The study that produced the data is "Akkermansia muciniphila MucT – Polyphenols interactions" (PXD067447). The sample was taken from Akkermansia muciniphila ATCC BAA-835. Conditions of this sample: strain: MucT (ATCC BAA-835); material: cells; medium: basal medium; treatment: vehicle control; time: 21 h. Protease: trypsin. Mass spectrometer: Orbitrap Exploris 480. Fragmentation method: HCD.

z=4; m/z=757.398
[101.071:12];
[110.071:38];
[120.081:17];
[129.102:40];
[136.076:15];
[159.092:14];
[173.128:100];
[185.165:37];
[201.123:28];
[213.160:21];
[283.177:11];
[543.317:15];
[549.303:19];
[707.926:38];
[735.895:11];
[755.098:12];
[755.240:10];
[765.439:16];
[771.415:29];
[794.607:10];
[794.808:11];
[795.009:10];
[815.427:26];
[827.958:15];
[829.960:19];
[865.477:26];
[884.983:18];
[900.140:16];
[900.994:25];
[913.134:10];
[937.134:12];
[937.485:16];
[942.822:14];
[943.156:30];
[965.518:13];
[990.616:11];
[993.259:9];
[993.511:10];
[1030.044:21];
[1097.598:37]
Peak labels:
m/z 815.427: y(7)
m/z 1097.598: y(10) +PGK
m/z 549.303: y(10)++
m/z 942.822: y(25)+++
m/z 201.123: b(2) +SI
m/z 173.128: a(2)
m/z 185.165: int. VL-CO
m/z 213.160: int. VL
m/z 283.177: int. PGK
m/z 101.071: imm Q
m/z 110.071: imm H
m/z 120.081: imm F
m/z 136.076: imm Y
m/z 943.156: y(25)+++ M+1
Plausible peptides:
  SIESFANQHVLELVAYQPGKPIEETAR, tentative, 60%
Measured neutral mass: 3025.563 Da